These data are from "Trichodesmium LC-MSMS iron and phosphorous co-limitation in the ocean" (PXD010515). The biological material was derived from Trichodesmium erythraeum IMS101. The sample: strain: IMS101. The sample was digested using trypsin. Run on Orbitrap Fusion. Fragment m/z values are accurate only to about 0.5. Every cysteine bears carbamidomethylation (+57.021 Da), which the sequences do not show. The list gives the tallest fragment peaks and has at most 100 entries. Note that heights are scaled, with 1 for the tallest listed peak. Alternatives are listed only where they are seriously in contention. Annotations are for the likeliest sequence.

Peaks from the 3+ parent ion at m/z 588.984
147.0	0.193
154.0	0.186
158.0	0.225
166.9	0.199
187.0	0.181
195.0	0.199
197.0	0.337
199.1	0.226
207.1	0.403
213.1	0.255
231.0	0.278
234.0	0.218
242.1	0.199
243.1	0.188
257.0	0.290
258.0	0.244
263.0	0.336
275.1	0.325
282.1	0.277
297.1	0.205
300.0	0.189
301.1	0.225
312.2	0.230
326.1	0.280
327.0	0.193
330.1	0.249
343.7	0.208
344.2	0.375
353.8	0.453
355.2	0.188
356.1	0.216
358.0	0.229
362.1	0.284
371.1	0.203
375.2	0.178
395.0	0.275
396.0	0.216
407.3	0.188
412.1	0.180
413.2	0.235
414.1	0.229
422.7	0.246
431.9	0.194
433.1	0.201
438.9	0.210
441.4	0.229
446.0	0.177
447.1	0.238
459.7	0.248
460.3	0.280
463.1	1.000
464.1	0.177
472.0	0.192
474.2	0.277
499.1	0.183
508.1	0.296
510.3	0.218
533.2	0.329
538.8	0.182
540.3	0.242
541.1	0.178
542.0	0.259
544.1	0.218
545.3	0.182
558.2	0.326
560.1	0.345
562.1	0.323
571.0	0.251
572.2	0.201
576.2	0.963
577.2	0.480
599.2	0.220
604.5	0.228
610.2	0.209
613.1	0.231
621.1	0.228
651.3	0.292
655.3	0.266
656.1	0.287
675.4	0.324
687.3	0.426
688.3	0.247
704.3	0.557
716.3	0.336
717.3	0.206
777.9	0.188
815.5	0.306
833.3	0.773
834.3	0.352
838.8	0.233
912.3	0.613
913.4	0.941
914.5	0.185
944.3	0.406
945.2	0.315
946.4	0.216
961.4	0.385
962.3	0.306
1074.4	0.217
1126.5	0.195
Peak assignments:
463.1  y5
576.2  y6
833.3  y8
704.3  y7
577.2  y6 iso1
961.4  y9
344.2  b3
834.3  y8 iso1
275.1  y3
257.0  y3-H2O
362.1  y4
326.1  b3-H2O
231.0  b2
655.3  y12++
1074.4  y10
147.0  y1
464.1  y5 iso1
Top hit: ETILSFIQEQLTSGAK [99%]
Molecular formula: C78H129N19O27; Bonds covered: 12 of 15; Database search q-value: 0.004; Protein: ATPase domain-containing protein (Tery_1786, Q114M9); Protein positions: 28-43; Residues the ladder does not order: E1-T2, S5-F6, G14-A15